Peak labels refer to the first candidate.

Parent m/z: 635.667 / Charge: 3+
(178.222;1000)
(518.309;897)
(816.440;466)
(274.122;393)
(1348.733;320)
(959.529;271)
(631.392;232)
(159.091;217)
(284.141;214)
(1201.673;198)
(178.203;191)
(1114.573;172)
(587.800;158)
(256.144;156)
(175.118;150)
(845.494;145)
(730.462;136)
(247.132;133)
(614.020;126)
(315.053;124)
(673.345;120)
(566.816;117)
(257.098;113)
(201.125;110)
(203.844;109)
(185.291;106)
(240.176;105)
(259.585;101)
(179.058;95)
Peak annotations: immonium W = 159.091, y_1 = 175.118, internal-PW-CO = 256.144, b_2 = 274.122, internal-PW = 284.141, y_4 = 518.309, y_5 = 631.392, internal-PWFK(gg) = 673.345, y_6 = 730.462, y_12 2+ = 816.440, y_7 = 845.494, y_8 = 959.529, y_9 = 1201.673, y_10 = 1348.733
Assignment: LC(cam)PWFK(gg)NDVIPFVR
Confidence: confident
Modifications: carbamidomethylation on C2 and a diglycine remnant of ubiquitin on K6
Calculated monoisotopic mass: 1903.9767 Da
Backbone bonds with an ion: 9 of 13
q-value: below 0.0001
Protein match: Kinetochore-associated protein 1 (KNTC1, P50748)
Organism: Homo sapiens
Order not fixed by the main ion series: L1-C2, P3-W4, P11-V13

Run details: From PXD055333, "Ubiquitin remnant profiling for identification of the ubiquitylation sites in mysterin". Species sampled: Homo sapiens. The proteins were cleaved with trypsin. Instrument: Orbitrap Fusion Lumos (fragmentation by HCD).